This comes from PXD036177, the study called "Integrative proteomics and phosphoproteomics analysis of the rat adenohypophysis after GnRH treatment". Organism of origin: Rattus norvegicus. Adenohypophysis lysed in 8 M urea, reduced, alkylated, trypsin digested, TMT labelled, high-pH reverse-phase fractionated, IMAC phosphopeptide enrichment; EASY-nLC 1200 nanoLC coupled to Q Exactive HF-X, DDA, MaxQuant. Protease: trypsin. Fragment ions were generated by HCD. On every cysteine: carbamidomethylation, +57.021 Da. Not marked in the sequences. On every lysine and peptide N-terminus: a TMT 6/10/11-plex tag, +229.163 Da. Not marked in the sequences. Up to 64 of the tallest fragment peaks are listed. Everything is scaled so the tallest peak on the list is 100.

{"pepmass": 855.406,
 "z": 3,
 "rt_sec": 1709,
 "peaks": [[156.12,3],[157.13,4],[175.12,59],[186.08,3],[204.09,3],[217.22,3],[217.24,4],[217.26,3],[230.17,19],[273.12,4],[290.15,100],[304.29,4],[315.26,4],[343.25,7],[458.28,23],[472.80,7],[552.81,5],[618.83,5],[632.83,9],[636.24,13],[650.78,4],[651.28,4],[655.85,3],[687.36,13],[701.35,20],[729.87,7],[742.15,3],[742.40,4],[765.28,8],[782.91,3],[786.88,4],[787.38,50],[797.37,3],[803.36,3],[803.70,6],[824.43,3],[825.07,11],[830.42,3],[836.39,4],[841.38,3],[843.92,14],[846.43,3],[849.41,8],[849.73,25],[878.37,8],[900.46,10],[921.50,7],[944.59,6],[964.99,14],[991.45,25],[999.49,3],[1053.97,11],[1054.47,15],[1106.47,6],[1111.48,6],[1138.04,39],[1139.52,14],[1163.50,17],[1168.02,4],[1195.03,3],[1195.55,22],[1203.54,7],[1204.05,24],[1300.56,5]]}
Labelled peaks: y1 = 175.12 | y2 = 290.15 | y5 = 636.24 | y6 = 765.28 | y7 = 878.37 | y8 = 991.45 | y9 = 1106.47 | y10 = 1163.50 | y11 = 1300.56 | y11++ = 650.78 | y15++ = 1053.97 | y16++ = 1111.48 | b1 = 343.25 | b2 = 458.28 | b4 = 944.59 | b4++ = 472.80 | b5++ = 552.81 | b6++ = 632.83 | b7++ = 701.35 | b8++ = 729.87 | b9++ = 787.38 | b10++ = 843.92 | b11++ = 900.46 | b12++ = 964.99 | b15++ = 1138.04 | b16++ = 1195.55 | y2-NH3 = 273.12 | a1 = 315.26 | precursor-NH3+++ = 849.73 | whole tag = 230.17 | y11++ isotope = 651.28 | y15++ isotope = 1054.47
First choice: IN(deam)KECCHGDLLECADDR
Assignment confidence: very strong
Monoisotopic mass: 2563.1871 Da
Bonds covered: 13 of 16
From protein: Albumin (Alb, P02770)